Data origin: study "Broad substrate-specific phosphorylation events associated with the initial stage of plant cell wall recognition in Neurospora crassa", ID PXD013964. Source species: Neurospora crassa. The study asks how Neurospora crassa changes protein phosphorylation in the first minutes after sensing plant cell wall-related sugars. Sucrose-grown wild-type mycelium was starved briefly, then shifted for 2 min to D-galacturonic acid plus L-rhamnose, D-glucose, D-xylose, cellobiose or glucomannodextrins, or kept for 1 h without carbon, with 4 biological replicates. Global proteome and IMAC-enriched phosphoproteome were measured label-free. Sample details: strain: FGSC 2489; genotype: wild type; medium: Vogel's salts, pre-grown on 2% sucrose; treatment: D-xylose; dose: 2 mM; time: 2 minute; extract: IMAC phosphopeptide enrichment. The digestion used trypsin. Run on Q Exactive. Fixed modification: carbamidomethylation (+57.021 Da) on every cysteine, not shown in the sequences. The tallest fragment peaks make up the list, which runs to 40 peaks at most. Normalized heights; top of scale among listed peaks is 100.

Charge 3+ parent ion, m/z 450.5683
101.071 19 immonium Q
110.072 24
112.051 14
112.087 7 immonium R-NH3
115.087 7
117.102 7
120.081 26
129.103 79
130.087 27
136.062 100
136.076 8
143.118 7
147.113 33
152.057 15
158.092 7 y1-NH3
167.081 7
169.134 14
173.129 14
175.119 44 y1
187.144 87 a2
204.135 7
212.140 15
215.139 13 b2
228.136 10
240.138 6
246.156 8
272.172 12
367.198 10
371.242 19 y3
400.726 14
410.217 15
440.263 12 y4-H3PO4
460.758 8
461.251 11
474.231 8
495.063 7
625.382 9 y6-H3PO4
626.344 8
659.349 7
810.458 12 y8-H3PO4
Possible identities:
#1 TLVQNAGKS[Phospho]PVR - secure, 99%
Modified residues: phosphorylation on S9
Molecular formula: C54H97N18O20P
Error: -2.5 ppm
Intensity explained: 30%
Bonds covered: 3 of 11
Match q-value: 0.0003
Source protein: T-complex protein 1 subunit gamma (NCU01843, F5HG81)
Residues whose order the peaks leave open: T1-L2, V3-S9, P10-V11